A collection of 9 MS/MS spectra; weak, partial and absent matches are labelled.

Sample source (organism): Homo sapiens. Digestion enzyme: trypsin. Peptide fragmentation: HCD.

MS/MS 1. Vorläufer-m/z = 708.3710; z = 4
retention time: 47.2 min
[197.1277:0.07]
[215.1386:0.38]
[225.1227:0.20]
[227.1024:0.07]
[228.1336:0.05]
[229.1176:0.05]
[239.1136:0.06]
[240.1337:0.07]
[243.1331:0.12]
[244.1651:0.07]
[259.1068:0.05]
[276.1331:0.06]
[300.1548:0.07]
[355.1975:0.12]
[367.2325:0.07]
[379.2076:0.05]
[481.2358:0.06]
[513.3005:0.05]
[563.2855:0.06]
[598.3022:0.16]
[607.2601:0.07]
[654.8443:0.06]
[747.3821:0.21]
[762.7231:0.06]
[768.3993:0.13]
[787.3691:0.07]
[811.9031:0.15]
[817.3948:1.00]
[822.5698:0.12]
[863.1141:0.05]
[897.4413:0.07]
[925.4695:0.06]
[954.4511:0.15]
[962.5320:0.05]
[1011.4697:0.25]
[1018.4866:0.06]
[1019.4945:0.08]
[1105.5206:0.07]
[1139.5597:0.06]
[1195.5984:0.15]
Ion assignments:
ion	m/z
y6+	607.2601
y8+ +PL	817.3948
y9+ +H	954.4511
y10+ +G	1011.4697
y12+ +AL	1195.5984
y12++	598.3022
y13++ +I	654.8443
y16++ +GGA	747.3821
y17++ +E	811.9031
y19++ +NI	925.4695
y23+++	768.3993
y26+++ +GLN	863.1141
b2+ +EL	243.1331
b3+ +G	300.1548
b2-H2O+	225.1227
b9-H2O+	962.5320
a2+	215.1386
int. PE	227.1024
int. LN	228.1336
int. PEK	355.1975
int. ALGH	379.2076
What it could be: {"ELGLNPEKVNIEGGAIALGHPLGASGC[Carbamidomethyl]R at M+1": "80%", "ELGLN[Deamidated]PEKVNIEGGAIALGHPLGASGC[Carbamidomethyl]R": "5%"}
Protein match: Acetyl-CoA acetyltransferase, cytosolic (ACAT2, Q9BWD1)
Protein positions: 334-361

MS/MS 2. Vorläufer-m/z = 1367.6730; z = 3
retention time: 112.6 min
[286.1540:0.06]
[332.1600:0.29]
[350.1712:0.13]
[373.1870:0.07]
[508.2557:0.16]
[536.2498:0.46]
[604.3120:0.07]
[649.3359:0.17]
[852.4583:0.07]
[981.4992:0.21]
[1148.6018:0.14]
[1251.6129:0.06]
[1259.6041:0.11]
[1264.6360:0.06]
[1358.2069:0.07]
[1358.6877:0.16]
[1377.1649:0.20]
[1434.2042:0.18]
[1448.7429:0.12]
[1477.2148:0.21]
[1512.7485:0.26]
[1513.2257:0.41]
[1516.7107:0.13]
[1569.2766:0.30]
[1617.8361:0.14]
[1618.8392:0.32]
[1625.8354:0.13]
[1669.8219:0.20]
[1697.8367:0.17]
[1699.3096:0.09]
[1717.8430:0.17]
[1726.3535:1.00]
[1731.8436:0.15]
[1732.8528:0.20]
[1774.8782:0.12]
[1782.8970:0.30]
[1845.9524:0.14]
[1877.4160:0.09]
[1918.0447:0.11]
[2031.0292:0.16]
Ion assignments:
ion	m/z
y8+	852.4583
y9+ +E	981.4992
y11+ +YD	1259.6041
y13+ +QE	1516.7107
y15+ +SK	1731.8436
y17+ +WI	2031.0292
y23++	1377.1649
y25++ +SL	1477.2148
y26++ +A	1512.7485
y27++ +L	1569.2766
y28++ +I	1625.8354
y30++ +GS	1697.8367
y31++ +G	1726.3535
y32++ +I	1782.8970
b3+ +YSV	350.1712
b4+ +W	536.2498
b5+ +I	649.3359
y31-NH3++	1717.8430
b3-H2O+	332.1600
a4+	508.2557
int. VW	286.1540
int. SVW	373.1870
y15+ isotope	1732.8528
What it could be: {"YSVWIGGSILASLSTFQQMWISKQEYDESGPSIVHR at M+1": "90%"}
Modified residues: none
Elemental formula: C186H279N47O56S

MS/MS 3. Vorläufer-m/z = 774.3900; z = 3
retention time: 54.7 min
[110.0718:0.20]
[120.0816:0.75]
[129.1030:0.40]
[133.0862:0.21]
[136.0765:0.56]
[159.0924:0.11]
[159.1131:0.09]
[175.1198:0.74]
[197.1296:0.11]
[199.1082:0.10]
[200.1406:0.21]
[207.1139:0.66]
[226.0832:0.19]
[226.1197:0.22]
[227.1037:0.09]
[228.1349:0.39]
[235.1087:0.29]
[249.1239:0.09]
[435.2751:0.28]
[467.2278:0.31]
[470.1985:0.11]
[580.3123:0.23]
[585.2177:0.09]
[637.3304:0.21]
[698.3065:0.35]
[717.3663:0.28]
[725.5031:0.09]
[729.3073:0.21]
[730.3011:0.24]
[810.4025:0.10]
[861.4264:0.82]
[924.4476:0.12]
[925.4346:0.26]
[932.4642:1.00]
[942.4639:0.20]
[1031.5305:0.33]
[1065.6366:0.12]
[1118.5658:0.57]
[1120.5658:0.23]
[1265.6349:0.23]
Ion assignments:
ion	m/z
y1+ +R	175.1198
y3+ +YE	467.2278
y4+ +L	580.3123
y5+ +H	717.3663
y7+ +SG	861.4264
y8+ +A	932.4642
y9+ +V	1031.5305
y10+ +S	1118.5658
y11+ +F	1265.6349
b8+	942.4639
b2-H2O+	226.0832
b4-H2O++	235.1087
b5-NH3+	585.2177
b6-NH3+	698.3065
b7-H2O+	810.4025
b8-H2O+	924.4476
b8-NH3+	925.4346
int. IN-CO	200.1406
int. IN	228.1349
Imm-H	110.0718
Imm-F	120.0816
Imm-Y	136.0765
What it could be: {"QDKDDIINIFSVASGHLYER at M+1": "85%", "something else": "15%"}
Modified residues: none
Elemental formula: C102H158N28O34
Protein match: UDP-glucose:glycoprotein glucosyltransferase 1 (UGGT1, Q9NYU2)
Protein positions: 1250-1269

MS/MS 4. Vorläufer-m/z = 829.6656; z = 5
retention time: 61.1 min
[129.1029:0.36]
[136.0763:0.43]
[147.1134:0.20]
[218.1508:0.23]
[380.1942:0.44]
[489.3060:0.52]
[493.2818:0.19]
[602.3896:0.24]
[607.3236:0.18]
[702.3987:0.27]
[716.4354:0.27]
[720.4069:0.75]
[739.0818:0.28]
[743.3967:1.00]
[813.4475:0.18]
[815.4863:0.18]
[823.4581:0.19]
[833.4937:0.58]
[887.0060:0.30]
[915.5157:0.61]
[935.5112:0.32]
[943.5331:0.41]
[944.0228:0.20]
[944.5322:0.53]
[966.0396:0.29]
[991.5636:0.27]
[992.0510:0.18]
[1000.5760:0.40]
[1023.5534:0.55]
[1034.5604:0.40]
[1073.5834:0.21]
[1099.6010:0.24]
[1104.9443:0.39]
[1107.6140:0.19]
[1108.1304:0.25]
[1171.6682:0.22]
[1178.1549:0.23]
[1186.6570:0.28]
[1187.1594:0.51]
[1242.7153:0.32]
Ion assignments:
ion	m/z
y1+ +K	147.1134
y2+ +A	218.1508
y5+ +GTI	489.3060
y6+ +L	602.3896
y7+ +N	716.4354
y11+	1171.6682
y12+ +A	1242.7153
y17++	887.0060
y18++ +G	915.5157
y19++ +T	966.0396
y20++ +D	1023.5534
b3+ +ELH	380.1942
b4+ +I	493.2818
b5+ +N	607.3236
b6+ +L	720.4069
b7+ +I	833.4937
b16++	944.0228
b17++ +I	1000.5760
b19++ +VD	1107.6140
b21++ +TG	1186.6570
y1-H2O+	129.1029
y8-NH3+	813.4475
b6-H2O+	702.3987
b7-H2O+	815.4863
b16-NH3++	935.5112
b17-H2O++	991.5636
b17-NH3++	992.0510
b21++ isotope	1187.1594
What it could be: {"ELHINLIPNKQDRTLTIVDTGIGMTKADLINNLGTIAK": "90%"}
Modified residues: none
Elemental formula: C181H311N51O57S
Protein match: Heat shock protein HSP 90-alpha (HSP90AA1, P07900)
Protein positions: 75-112

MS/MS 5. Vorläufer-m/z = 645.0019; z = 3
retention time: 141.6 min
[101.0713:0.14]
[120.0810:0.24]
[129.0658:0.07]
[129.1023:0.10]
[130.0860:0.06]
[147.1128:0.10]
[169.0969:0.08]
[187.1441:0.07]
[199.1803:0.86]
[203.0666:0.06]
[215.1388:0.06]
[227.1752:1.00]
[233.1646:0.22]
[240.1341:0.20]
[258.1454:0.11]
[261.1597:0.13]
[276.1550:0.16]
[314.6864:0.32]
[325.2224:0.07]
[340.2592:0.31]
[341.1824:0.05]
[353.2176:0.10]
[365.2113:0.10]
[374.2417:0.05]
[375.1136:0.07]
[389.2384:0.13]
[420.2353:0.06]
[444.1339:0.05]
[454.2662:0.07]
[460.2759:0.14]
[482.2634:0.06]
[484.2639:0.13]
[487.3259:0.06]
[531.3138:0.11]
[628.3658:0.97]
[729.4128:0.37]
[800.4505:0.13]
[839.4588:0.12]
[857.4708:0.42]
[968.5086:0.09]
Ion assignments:
ion	m/z
y1+ +K	147.1128
y2+ +E	276.1550
y3+ +I	389.2384
y4+ +A	460.2759
y5+ +A	531.3138
y6+ +P	628.3658
y6++	314.6864
y7+ +T	729.4128
y7++	365.2113
y8+ +A	800.4505
y9+ +G	857.4708
b2+ +LL	227.1752
b3+ +L	340.2592
b4+ +F	487.3259
y1-H2O+	129.1023
y1-NH3+	130.0860
y2-H2O+	258.1454
y9-H2O+	839.4588
y9-H2O++	420.2353
y10-NH3+	968.5086
y10-H2O++	484.2639
a2+	199.1803
int. GA	129.0658
int. PA	169.0969
int. SD	203.0666
int. LF-CO	233.1646
int. PAA	240.1341
int. LF	261.1597
int. ATPA	341.1824
int. PAAI	353.2176
int. LLF	374.2417
int. SDGN[Deamidated]	375.1136
int. PAAIE	482.2634
Imm-Q	101.0713
Imm-F	120.0810
What it could be: {"LLLFSDGN[Deamidated]SQGATPAAIEK": "75%", "LLLFSDGNSQ[Deamidated]GATPAAIEK": "20%"}
Protein match: Collagen alpha-1(VI) chain (COL6A1, P12109)
Protein positions: 939-957

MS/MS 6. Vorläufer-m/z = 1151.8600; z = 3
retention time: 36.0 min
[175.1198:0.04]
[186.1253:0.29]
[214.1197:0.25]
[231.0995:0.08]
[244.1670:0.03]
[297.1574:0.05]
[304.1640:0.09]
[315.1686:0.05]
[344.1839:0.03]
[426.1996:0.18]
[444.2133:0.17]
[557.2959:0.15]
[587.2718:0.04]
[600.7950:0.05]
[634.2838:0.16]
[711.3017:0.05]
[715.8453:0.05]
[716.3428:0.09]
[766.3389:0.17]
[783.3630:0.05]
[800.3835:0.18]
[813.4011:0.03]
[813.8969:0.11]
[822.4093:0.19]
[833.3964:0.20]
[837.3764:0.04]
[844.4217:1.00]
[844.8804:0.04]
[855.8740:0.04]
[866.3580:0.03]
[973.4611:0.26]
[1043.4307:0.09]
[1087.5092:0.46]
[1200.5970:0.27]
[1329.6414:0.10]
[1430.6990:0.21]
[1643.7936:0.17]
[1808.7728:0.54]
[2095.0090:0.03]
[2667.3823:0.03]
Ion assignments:
ion	m/z
y1+ +R	175.1198
y2+ +E	304.1640
y5+ +SNE	634.2838
y7+ +PL	844.4217
y8+ +E	973.4611
y9+ +N	1087.5092
y10+ +L	1200.5970
y10++	600.7950
y11+ +E	1329.6414
y12+ +T	1430.6990
y12++	715.8453
y14+ +NV	1643.7936
y14++	822.4093
y14-H2O++	813.4011
y14-NH3++	813.8969
b10-H2O++	587.2718
int. NV-CO	186.1253
int. NV	214.1197
int. TE	231.0995
int. NVT-H2O	297.1574
int. NVT	315.1686
int. TEL	344.1839
int. NVTE	444.2133
What it could be: {"LAEQAERYDDM[Oxidation]AAAMKNVTELNEPLSNEER": "60%", "LAEQAERYDDMAAAM[Oxidation]KNVTELNEPLSNEER": "25%"}
Protein match: 14-3-3 protein gamma (YWHAG, P61981)
Protein positions: 13-42

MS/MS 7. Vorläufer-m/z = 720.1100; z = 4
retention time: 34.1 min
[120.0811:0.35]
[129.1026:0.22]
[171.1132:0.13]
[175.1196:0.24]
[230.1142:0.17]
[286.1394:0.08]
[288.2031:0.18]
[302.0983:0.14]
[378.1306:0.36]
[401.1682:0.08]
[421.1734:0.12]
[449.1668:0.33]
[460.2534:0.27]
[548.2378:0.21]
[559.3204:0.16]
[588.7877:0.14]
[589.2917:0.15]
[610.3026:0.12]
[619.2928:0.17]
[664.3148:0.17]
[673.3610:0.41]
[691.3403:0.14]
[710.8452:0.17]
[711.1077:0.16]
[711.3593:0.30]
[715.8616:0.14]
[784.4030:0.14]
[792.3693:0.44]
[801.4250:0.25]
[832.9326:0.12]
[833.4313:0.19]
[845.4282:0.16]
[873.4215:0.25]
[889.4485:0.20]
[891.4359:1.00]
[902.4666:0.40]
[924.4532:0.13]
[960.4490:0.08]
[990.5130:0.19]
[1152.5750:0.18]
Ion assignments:
ion	m/z
y4+	460.2534
y5+ +V	559.3204
y6+ +N	673.3610
y7+ +Q	801.4250
y8+ +T	902.4666
b7+	845.4282
b8+ +D	960.4490
b16++	873.4215
y1-H2O+	129.1026
y7-NH3+	784.4030
a2+	171.1132
Imm-F	120.0811
What it could be: {"TPFKAWNDTTKAPTADTQTQNVNQAK at M+1": "90%"}
Modified residues: none
Elemental formula: C124H194N36O43
Protein match: Melanoma-associated antigen D1 (MAGED1, Q9Y5V3)
Protein positions: 179-204

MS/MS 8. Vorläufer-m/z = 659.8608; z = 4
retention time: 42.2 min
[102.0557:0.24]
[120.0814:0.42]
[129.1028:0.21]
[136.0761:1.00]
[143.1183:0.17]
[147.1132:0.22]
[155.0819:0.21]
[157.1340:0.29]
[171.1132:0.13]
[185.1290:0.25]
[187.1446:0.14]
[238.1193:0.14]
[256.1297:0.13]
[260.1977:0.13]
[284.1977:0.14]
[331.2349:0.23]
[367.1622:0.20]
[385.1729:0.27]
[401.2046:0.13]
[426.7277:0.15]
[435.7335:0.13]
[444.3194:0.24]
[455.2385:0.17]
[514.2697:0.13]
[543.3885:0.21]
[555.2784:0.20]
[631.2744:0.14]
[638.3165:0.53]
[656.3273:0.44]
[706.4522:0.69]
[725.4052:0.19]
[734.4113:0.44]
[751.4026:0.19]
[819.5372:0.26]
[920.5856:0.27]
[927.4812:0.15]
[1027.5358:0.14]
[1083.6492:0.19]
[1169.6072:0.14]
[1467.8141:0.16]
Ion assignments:
ion	m/z
y1+ +K	147.1132
y2+ +L	260.1977
y3+ +A	331.2349
y4+ +I	444.3194
y5+ +V	543.3885
y6+ +Y	706.4522
y7+ +I	819.5372
y8+ +T	920.5856
y9+ +Y	1083.6492
y13+	1467.8141
y13++	734.4113
b2+ +PG	155.0819
b6+	555.2784
b7+ +T	656.3273
b10+ +ITG	927.4812
b12+ +LE	1169.6072
y1-H2O+	129.1028
y13-H2O++	725.4052
b7-H2O+	638.3165
b8-H2O+	751.4026
int. GL-CO	143.1183
int. IA-CO	157.1340
int. GL	171.1132
int. IA	185.1290
int. PGT-H2O	238.1193
int. PGT	256.1297
int. VIA	284.1977
int. EPGT	385.1729
int. VTEA	401.2046
Imm-E	102.0557
Imm-Y	136.0761
What it could be: {"PGVTEATITGLEPGTEYTIYVIALK": "98%"}
Modified residues: none
Elemental formula: C121H194N26O39
Protein match: Fibronectin (FN1, P02751)
Protein positions: 2044-2068

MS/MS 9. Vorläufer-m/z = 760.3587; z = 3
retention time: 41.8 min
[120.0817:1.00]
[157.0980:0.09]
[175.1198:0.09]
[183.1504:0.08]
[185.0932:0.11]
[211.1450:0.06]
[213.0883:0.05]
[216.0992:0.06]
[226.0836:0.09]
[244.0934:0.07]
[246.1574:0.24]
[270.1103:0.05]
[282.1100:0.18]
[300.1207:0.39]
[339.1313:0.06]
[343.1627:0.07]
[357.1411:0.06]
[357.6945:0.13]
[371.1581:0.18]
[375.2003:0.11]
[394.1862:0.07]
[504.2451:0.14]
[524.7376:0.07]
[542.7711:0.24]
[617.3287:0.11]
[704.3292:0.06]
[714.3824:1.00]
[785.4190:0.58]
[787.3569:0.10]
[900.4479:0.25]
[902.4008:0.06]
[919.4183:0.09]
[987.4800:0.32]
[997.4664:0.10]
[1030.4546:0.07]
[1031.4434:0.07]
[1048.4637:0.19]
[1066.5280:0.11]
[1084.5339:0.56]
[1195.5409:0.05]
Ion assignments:
ion	m/z
y1+ +R	175.1198
y2+ +A	246.1574
y3+ +E	375.2003
y4+ +E	504.2451
y5+ +L	617.3287
y6+ +P	714.3824
y6++	357.6945
y7+ +A	785.4190
y8+ +D	900.4479
y9+ +S	987.4800
y10+ +P	1084.5339
y10++	542.7711
b2+ +LP	211.1450
b7+	704.3292
b9+ +TN	919.4183
b10+ +Q[Deamidated]	1048.4637
b11+ +F	1195.5409
y10-H2O+	1066.5280
b9-NH3+	902.4008
b10-H2O+	1030.4546
b10-NH3+	1031.4434
a2+	183.1504
int. PS-CO	157.0980
int. PS	185.0932
int. PD	213.0883
int. TN	216.0992
int. NQ[Deamidated]	244.0934
int. PDG	270.1103
int. PSD-H2O	282.1100
int. PSD	300.1207
int. PDGS	357.1411
int. PSDA	371.1581
Imm-F	120.0817
What it could be: {"LPDGSSFTNQ[Deamidated]FPSDAPLEEAR": "70%", "LPDGSSFTN[Deamidated]QFPSDAPLEEAR": "30%"}
Protein match: UBX domain-containing protein 4 (UBXN4, Q92575)
Protein positions: 326-346